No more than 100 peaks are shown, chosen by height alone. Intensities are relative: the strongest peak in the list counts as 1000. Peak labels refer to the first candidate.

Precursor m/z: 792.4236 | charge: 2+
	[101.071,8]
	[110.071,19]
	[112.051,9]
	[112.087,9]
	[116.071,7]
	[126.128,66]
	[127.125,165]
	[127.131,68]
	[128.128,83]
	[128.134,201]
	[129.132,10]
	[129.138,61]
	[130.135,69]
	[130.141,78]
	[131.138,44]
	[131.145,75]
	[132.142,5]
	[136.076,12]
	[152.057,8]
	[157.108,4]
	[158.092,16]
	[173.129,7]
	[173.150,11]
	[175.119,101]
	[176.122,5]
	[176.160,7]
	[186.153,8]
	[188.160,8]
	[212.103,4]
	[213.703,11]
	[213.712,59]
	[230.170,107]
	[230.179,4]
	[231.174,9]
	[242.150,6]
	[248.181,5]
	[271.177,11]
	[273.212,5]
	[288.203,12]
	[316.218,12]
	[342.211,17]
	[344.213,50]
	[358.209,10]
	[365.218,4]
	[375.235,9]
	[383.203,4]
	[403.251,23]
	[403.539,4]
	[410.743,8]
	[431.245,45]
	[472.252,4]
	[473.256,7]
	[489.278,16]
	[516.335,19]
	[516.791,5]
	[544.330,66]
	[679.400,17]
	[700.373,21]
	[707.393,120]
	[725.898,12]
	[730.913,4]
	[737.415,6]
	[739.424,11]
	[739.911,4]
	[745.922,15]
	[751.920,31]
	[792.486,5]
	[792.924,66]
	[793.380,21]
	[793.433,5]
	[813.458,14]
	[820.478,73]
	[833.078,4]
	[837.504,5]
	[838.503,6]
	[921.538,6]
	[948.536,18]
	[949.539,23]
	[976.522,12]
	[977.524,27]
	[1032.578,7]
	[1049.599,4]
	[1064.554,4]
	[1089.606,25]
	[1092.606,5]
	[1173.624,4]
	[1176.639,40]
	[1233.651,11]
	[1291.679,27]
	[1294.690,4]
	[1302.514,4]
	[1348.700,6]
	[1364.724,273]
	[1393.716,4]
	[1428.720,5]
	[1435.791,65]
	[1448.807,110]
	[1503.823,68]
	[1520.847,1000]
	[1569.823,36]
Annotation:
101.071 imm Q
112.087 imm R-17
126.128 reporter
127.125 reporter
127.131 reporter
128.128 reporter
128.134 reporter
129.132 reporter
129.138 reporter
130.135 reporter
130.141 reporter
131.138 reporter
131.145 reporter
132.142 reporter iso1
136.076 imm Y
157.108 y1-18
158.092 y1-17
175.119 y1
176.122 y1 iso1
230.170 tag ion
231.174 tag ion iso1
271.177 y2-17
288.203 y2
316.218 a1
344.213 b1
358.209 y3-17
375.235 y3
403.251 a2
431.245 b2
472.252 y4-17
489.278 y4
516.335 a3
544.330 b3
679.400 a4
700.373 y6-64
707.393 b4
792.486 a5
813.458 y7-64
820.478 b5
948.536 b6
976.522 y8-64
1089.606 y9-64
1176.639 y10-64
Peptide: (+229.16)-NSLYLQM(+15.99)NSLR
Probability: 98%
Mods: a TMT 6/10/11-plex tag on the N-terminus and oxidation on M7
Chemical formula: C65[13C]4H115N18[15N]O21S
Monoisotopic mass: 1582.8340 Da
Precursor error: -0.9 ppm
Share of listed intensity explained: 46%
Backbone bonds with an ion: 10 of 10
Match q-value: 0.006
Precursor neutral mass: 1582.833 Da
Residues the ladder does not order: none

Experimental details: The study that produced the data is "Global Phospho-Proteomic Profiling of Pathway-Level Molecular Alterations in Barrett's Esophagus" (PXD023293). The specimen is from Homo sapiens. The proteins were cleaved with trypsin. Source instrument: Q Exactive HF-X. The peak lists were processed by MaxQuant, which moves fragments of known charge to their 1+ m/z.